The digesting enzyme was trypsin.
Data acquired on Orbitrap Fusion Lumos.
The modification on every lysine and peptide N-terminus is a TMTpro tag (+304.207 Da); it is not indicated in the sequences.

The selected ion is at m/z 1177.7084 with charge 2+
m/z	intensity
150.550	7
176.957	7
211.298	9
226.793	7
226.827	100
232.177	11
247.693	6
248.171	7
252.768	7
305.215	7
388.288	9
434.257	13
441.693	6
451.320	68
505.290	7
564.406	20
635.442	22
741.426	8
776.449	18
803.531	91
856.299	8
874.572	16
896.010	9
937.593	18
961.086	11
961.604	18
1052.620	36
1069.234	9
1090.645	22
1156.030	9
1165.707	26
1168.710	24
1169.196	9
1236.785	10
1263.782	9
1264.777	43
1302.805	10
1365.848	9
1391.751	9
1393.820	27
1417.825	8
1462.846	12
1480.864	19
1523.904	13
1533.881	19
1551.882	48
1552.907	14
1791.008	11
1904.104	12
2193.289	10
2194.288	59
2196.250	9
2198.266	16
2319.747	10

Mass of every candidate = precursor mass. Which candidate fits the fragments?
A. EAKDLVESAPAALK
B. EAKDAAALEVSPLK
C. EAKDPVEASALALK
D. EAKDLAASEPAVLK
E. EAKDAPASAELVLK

Candidate A. b and y ions that find a matching peak: 23 for A, 12 for B, 13 for C, 13 for D and 12 for E.

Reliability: 99%
Peak assignments: 305.215 cleaved tag, 434.257 b1, 451.320 y1, 505.290 b2, 564.406 y2, 635.442 y3, 776.449 b9++, 803.531 y5, 874.572 y6, 896.010 b12++, 937.593 b3, 961.086 y13++, 961.604 y7, 1052.620 b4, 1090.645 y8, 1165.707 b5, 1168.710 p-H2O++, 1169.196 p-NH3++, 1236.785 a6, 1264.777 b6, 1302.805 y10, 1393.820 b7, 1417.825 y11, 1462.846 b8-H2O, 1480.864 b8, 1533.881 b9-H2O, 1551.882 b9, 1791.008 b12, 1904.104 b13